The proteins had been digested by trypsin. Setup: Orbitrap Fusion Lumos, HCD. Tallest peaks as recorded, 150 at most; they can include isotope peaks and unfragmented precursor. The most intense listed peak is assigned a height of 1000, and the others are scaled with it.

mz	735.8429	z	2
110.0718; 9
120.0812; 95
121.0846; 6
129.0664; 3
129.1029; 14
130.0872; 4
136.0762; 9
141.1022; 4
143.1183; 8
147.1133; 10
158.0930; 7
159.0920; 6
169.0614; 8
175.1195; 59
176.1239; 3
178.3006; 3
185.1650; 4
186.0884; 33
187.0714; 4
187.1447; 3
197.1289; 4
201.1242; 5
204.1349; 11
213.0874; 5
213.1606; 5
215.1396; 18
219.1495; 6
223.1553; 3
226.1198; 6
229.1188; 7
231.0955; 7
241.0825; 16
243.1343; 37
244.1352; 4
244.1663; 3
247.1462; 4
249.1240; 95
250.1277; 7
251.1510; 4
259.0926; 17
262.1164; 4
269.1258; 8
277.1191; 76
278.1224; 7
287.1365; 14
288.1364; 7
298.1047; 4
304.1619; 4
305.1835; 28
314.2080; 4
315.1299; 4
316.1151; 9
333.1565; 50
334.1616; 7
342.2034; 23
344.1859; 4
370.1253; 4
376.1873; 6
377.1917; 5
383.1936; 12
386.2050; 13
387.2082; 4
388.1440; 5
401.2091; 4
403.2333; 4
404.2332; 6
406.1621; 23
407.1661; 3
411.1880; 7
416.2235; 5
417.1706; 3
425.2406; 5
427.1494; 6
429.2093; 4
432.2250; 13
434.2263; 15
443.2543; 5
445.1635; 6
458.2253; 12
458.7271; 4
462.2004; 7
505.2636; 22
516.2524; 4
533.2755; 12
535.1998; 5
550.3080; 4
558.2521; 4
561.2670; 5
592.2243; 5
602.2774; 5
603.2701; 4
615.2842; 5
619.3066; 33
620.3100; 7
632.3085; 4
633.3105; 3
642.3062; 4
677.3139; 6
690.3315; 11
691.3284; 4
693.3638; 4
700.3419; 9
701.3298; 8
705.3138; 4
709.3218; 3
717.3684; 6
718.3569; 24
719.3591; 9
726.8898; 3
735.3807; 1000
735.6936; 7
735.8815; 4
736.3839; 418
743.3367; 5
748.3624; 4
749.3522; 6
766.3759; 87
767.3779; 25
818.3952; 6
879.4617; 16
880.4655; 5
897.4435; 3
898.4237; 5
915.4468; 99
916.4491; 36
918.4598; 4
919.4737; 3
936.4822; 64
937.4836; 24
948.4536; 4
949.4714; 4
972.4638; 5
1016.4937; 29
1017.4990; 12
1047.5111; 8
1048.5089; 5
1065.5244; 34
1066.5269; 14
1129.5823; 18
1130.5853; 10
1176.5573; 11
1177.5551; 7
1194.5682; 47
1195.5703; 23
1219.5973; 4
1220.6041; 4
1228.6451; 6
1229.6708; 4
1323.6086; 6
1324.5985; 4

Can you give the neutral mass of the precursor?
(m/z − 1.00728) × 2 = 1469.671 Da.

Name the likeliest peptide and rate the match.
FEEEGIFNAETGK (near certain)

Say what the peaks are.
[(120.0812, "Imm-F"), (121.0846, "Imm-F M+1"), (129.1029, "y1-H2O"), (130.0872, "y1-NH3"), (147.1133, "y1"), (158.0930, "int(NA-CO)"), (169.0614, "int(EG-H2O)"), (186.0884, "int(NA)"), (187.0714, "int(EG)"), (204.1349, "y2"), (241.0825, "int(EE-H2O)"), (249.1240, "a2"), (250.1277, "a2 M+1"), (259.0926, "int(EE)"), (277.1191, "b2"), (278.1224, "b2 M+1"), (298.1047, "int(EEG-H2O)"), (305.1835, "y3"), (315.1299, "int(NAE)"), (316.1151, "int(EEG)"), (333.1565, "int(FNA)"), (334.1616, "int(FNA) M+1"), (406.1621, "b3"), (407.1661, "b3 M+1"), (432.2250, "int(GIFN)"), (434.2263, "y4"), (462.2004, "int(FNAE)"), (505.2636, "y5"), (535.1998, "b4"), (592.2243, "b5"), (602.2774, "y6-NH3"), (619.3066, "y6"), (620.3100, "y6 M+1"), (677.3139, "a6"), (705.3138, "b6"), (748.3624, "y7-H2O"), (749.3522, "y7-NH3"), (766.3759, "y7"), (767.3779, "y7 M+1"), (879.4617, "y8"), (880.4655, "y8 M+1"), (936.4822, "y9"), (937.4836, "y9 M+1"), (1047.5111, "y10-H2O"), (1048.5089, "y10-H2O M+1"), (1065.5244, "y10"), (1066.5269, "y10 M+1"), (1176.5573, "y11-H2O"), (1177.5551, "y11-H2O M+1"), (1194.5682, "y11"), (1195.5703, "y11 M+1"), (1323.6086, "y12")]

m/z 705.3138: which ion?
Peak at m/z 705.3138, assigned b6: the first 6 residues (FEEEGI), charge 1+.

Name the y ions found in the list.
y1, y2, y3, y4, y5, y6, y7, y8, y9, y10, y11 and y12.

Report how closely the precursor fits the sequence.
m/z (calc) = 735.8410; error = +2.6 ppm.